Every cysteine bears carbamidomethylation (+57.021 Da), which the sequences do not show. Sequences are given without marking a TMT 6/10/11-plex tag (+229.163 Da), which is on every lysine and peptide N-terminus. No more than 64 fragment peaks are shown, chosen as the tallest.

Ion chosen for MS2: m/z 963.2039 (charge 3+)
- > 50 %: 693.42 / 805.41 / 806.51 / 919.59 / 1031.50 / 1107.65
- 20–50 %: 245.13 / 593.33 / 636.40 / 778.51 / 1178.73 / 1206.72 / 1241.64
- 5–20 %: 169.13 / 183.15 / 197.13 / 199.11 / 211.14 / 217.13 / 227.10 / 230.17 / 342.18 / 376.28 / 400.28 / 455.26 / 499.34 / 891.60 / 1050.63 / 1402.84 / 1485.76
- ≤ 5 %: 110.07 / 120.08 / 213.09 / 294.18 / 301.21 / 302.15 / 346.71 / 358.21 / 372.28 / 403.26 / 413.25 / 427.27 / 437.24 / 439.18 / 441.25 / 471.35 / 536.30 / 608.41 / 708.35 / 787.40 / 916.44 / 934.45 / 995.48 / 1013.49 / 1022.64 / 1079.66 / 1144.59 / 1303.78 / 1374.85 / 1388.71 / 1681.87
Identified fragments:
376.28 y(1)
536.30 y(2)
593.33 y(3)
708.35 y(4)
805.41 y(5)
934.45 y(6)
1031.50 y(7)
1144.59 y(8)
1241.64 y(9)
1388.71 y(10)
1485.76 y(11)
1681.87 y(13)
301.21 b(1)
400.28 b(2)
499.34 b(3)
636.40 b(4)
693.42 b(5)
806.51 b(6)
919.59 b(7)
1050.63 b(8)
1107.65 b(9)
1206.72 b(10)
1303.78 b(11)
1402.84 b(12)
787.40 y(5)-H2O
916.44 y(6)-H2O
1013.49 y(7)-H2O
372.28 a(2)
471.35 a(3)
608.41 a(4)
778.51 a(6)
891.60 a(7)
1022.64 a(8)
1079.66 a(9)
1178.73 a(10)
1374.85 a(12)
169.13 internal VP-CO
183.15 internal PI-CO
197.13 internal VP
199.11 internal PE-CO
211.14 internal PI
213.09 internal PD
217.13 internal PF-CO
227.10 internal PE
245.13 internal PF
294.18 internal PVP
302.15 internal LMG
342.18 internal PFP
358.21 internal FPI
437.24 internal PIPE
439.18 internal PEPD
441.25 internal PVPF
455.26 internal PFPI
110.07 immonium H
120.08 immonium F
230.17 whole tag
Matches: {"AVVHGILMGVPVPFPIPEPDGCK": "99%"}
Mods: only the fixed ones; Explained intensity: 99%; Source protein: NPC intracellular cholesterol transporter 2 (NPC2, P61916); Location: 72-94; Species: Homo sapiens; Observed mass: 2886.590 Da; Stretches of unproven order: none

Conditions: Sample species: Homo sapiens. Peptides were produced with trypsin as the protease. MS/MS acquired on Q Exactive HF-X. Processing: isotope clusters collapsed and converted to charge 1; other peaks left as measured.